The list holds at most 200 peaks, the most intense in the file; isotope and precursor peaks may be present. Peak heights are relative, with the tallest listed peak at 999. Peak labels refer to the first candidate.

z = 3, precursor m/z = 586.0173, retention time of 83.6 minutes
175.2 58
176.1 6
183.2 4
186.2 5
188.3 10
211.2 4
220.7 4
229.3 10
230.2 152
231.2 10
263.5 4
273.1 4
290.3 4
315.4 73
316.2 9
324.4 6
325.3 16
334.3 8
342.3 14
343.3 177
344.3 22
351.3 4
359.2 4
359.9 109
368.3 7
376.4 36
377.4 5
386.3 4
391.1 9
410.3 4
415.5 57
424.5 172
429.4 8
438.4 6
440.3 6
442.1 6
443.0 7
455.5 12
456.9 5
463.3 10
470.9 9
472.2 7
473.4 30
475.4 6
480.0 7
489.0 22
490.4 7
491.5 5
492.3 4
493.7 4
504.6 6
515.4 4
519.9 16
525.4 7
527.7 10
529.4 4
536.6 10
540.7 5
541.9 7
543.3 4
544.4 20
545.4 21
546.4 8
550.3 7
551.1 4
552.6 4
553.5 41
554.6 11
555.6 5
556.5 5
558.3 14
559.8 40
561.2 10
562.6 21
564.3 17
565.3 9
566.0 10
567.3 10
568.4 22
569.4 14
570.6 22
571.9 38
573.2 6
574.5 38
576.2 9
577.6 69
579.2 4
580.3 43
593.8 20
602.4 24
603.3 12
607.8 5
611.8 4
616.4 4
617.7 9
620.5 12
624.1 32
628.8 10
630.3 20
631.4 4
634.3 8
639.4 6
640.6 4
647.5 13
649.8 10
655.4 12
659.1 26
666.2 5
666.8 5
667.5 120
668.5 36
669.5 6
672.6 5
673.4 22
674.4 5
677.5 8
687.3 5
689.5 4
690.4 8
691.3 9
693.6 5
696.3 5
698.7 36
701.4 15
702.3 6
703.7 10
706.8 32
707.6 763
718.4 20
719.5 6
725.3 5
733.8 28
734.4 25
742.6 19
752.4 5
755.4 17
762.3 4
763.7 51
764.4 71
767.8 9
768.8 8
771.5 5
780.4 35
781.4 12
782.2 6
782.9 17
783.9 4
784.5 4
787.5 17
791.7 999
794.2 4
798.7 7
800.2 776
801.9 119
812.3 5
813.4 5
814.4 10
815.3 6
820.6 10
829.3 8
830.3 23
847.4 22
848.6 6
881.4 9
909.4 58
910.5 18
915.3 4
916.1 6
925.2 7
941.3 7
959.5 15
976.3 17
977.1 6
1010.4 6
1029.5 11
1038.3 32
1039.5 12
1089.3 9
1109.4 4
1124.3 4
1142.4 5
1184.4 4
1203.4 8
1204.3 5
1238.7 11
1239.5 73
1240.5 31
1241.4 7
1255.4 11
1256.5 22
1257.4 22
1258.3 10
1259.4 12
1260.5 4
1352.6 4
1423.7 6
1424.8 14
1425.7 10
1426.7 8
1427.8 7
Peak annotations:
* 175.2 = y1
* 359.9 = y4^2
* 424.5 = y5^2
* 489.0 = y6^2
* 545.4 = y7^2
* 602.4 = y8^2
* 659.1 = y9^2
* 707.6 = y10^2
* 343.3 = b1
* 553.5 = b3
* 667.5 = b4
* 791.7 = b10^2
* 315.4 = a1
* 554.6 = b3 isotope
* 668.5 = b4 isotope
Likeliest peptide: (tmt)-LPLNIEEAK(tmt)DR (prob. 99%)
Modified residues: a TMT 6/10/11-plex tag on the N-terminus and a TMT 6/10/11-plex tag on K9 | Elemental formula: C72[13C]8H136N18[15N]2O23 | Explained intensity: 44% | Cleavages seen: 8 of 10 | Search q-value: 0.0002 | Protein match: Apoptotic protease-activating factor 1 (APAF1, O14727) | Location: 216-226 | Species: Homo sapiens | Observed mass: 1755.030 Da | Order not shown by the fragments: A8-D10

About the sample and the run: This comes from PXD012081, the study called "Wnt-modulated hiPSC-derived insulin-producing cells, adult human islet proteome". Sample organism: Homo sapiens. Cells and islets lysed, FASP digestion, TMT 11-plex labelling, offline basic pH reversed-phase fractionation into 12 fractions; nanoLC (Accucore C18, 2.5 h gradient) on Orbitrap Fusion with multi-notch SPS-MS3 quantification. The enzyme used for digestion was trypsin. The spectra come from Orbitrap Fusion, and fragmentation was by CID. Fragment m/z values are accurate only to about 0.5.